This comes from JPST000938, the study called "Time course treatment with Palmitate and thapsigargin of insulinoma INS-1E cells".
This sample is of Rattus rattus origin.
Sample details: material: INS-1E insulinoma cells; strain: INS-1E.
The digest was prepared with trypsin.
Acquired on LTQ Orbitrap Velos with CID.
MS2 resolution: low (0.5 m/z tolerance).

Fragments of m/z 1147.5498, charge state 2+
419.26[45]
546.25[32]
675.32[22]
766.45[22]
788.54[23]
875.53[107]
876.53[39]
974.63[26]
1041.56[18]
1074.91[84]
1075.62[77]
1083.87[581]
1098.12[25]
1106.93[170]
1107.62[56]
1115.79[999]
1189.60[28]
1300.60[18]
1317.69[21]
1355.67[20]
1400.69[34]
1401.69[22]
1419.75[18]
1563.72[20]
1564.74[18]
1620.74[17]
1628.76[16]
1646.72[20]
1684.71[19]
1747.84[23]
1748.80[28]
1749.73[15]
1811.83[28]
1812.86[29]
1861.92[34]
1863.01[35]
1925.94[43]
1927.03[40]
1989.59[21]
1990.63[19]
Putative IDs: {"(itraq8)-NTM(ox)YM(ox)QNTVSLEEELR": 0.90}
Calculated monoisotopic mass: 2293.0873 Da | Explained intensity: 17% | Bonds covered: 9 of 15 | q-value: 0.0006 | Precursor neutral mass: 2293.085 Da | Order not fixed by the main ion series: T2-M5, E13-R16
Annotated peaks: {"y7+": 875.53, "y9+": 1075.62, "b1+": 419.26, "y7+ 13C": 876.53, "y4+": 546.25, "b12+": 1748.80, "y10+": 1189.60, "y8+": 974.63, "y6+": 788.54, "y5+": 675.32, "y11+": 1317.69, "y11-NH3+": 1300.60, "b9+": 1419.75, "b12+ 13C": 1749.73}